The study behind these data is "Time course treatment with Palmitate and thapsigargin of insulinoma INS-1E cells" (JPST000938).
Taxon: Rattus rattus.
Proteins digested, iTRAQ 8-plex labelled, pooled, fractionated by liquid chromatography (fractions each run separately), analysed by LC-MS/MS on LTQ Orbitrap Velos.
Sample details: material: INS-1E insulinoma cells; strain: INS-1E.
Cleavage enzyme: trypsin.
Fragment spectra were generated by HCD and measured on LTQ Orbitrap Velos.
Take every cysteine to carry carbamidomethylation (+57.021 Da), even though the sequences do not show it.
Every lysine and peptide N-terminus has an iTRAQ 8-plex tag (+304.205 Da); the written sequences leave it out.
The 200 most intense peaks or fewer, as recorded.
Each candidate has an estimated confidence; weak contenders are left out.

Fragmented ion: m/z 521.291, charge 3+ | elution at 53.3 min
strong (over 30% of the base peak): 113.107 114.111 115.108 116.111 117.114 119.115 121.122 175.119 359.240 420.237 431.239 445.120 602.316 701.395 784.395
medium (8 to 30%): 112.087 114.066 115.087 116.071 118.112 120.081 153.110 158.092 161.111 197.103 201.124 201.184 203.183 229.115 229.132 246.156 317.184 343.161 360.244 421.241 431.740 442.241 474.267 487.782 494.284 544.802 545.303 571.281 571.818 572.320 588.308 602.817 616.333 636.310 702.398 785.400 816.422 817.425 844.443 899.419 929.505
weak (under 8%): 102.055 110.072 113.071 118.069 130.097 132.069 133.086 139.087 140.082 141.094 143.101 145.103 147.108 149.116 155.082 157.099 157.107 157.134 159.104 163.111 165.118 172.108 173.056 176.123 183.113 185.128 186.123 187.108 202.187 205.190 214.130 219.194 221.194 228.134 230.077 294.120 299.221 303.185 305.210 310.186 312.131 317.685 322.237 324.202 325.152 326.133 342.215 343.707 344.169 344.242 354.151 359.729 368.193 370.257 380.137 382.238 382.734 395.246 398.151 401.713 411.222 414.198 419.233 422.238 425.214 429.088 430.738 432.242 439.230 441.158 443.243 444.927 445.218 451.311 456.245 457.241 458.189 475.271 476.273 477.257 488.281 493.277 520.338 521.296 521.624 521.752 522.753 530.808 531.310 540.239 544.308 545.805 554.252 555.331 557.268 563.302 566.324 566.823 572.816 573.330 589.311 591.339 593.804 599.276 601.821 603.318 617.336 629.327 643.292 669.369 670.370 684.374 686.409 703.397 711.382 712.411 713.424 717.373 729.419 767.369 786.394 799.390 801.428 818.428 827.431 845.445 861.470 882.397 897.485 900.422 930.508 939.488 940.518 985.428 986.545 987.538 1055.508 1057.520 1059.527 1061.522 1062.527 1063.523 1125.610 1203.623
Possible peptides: {"DGRLDLNDLAR": "confident, 99%"}
PTMs: only the fixed ones | Molecular formula: C58[13C]7H112N21[15N]O22 | Intensity explained: 69% | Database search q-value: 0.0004 | Observed mass: 1560.851 Da | Order taken from the database: none
Interpreted peaks:
* 175.119 = y(1)
* 246.156 = y(2)
* 359.240 = y(3)
* 474.267 = y(4)
* 588.308 = y(5)
* 701.395 = y(6)
* 816.422 = y(7)
* 929.505 = y(8)
* 571.818 = y(10)++
* 420.237 = b(1)
* 477.257 = b(2)
* 317.184 = b(3)++
* 861.470 = b(5)
* 431.239 = b(5)++
* 487.782 = b(6)++
* 544.802 = b(7)++
* 1203.623 = b(8)
* 602.316 = b(8)++
* 157.107 = y(1)-H2O
* 158.092 = y(1)-NH3
* 229.132 = y(2)-NH3
* 342.215 = y(3)-NH3
* 457.241 = y(4)-NH3
* 571.281 = y(5)-NH3
* 684.374 = y(6)-NH3
* 799.390 = y(7)-NH3
* 1125.610 = y(10)-NH3
* 563.302 = y(10)-NH3++
* 616.333 = b(3)-NH3
* 729.419 = b(4)-NH3
* 844.443 = b(5)-NH3
* 422.238 = b(5)-H2O++
* 593.804 = b(8)-NH3++
* 521.296 = precursor+++
* 157.134 = internal LA-CO
* 185.128 = internal LA
* 201.124 = internal LD-CO
* 214.130 = internal GR
* 228.134 = internal LN
* 229.115 = internal LD
* 230.077 = internal ND
* 343.161 = internal DLN
* 414.198 = internal NDLA
* 442.241 = internal GRLD
* 456.245 = internal LDLN
* 458.189 = internal DLND
* 112.087 = imm. R-NH3
* 305.210 = intact tag
* 113.107 = reporter ion
* 114.111 = reporter ion
* 115.108 = reporter ion
* 116.111 = reporter ion
* 117.114 = reporter ion
* 118.112 = reporter ion
* 119.115 = reporter ion
* 121.122 = reporter ion
* 176.123 = y(1) isotope
* 317.685 = b(3)++ isotope
* 344.169 = internal DLN isotope
* 360.244 = y(3) isotope
* 421.241 = b(1) isotope
* 431.740 = b(5)++ isotope
* 432.242 = b(5)++ 2nd isotope
* 443.243 = internal GRLD isotope
* 475.271 = y(4) isotope
* 488.281 = b(6)++ isotope
* 521.624 = precursor+++ isotope
* 545.303 = b(7)++ isotope
* 545.805 = b(7)++ 2nd isotope
* 572.320 = y(10)++ isotope
* 572.816 = y(10)++ 2nd isotope
* 589.311 = y(5) isotope
* 602.817 = b(8)++ isotope
* 603.318 = b(8)++ 2nd isotope
* 617.336 = b(3)-NH3 isotope
* 702.398 = y(6) isotope
* 703.397 = y(6) 2nd isotope
* 817.425 = y(7) isotope
* 818.428 = y(7) 2nd isotope
* 845.445 = b(5)-NH3 isotope
* 930.508 = y(8) isotope